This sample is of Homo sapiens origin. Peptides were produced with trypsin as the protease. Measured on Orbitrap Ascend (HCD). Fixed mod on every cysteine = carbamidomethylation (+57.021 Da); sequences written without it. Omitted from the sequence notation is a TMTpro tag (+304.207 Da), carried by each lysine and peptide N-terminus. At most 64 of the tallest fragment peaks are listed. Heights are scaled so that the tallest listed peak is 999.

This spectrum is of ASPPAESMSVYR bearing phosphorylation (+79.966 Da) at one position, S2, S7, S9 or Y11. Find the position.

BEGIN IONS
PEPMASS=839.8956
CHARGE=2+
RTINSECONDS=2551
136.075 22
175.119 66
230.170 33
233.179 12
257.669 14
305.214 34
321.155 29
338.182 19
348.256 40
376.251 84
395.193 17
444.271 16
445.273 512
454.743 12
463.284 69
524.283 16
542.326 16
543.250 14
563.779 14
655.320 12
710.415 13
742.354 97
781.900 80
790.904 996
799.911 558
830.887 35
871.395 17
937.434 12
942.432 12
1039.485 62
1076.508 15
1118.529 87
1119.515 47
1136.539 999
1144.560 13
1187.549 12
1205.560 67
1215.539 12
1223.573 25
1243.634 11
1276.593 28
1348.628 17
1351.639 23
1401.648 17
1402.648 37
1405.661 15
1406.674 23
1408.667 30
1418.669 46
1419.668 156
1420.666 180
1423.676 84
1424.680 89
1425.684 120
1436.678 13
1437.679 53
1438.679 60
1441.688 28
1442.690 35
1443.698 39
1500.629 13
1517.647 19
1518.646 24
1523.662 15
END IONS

It sits on S2: AS[Phospho]PPAESMSVYR. Localization to S2 is in line with y6 at 742.354, y9 at 1039.485 and y10 at 1136.539; localization to S7 is not. Ion evidence (y6 at 742.354, y9 at 1039.485 and y10 at 1136.539) fits S2, not S9. S2 fits y6 at 742.354, y9 at 1039.485 and y10 at 1136.539; the alternative, Y11, fails to.

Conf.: 99%
Explained peaks: 175.119 (y1) | 338.182 (y2) | 524.283 (y4) | 655.320 (y5) | 742.354 (y6) | 871.395 (y7) | 942.432 (y8) | 1039.485 (y9) | 1136.539 (y10) | 376.251 (b1) | 543.250 (b2) | 937.434 (b6) | 321.155 (y2-NH3) | 1118.529 (y10-H2O) | 1119.515 (y10-NH3) | 1205.560 (y11-H3PO4) | 445.273 (b2-H3PO4) | 542.326 (b3-H3PO4) | 710.415 (b5-H3PO4) | 1144.560 (b9-H3PO4) | 1243.634 (b10-H3PO4) | 348.256 (a1) | 790.904 (precursor-H3PO4 2+) | 830.887 (precursor-H2O 2+) | 395.193 (internal PPAE) | 136.075 (immonium Y) | 305.214 (whole tag)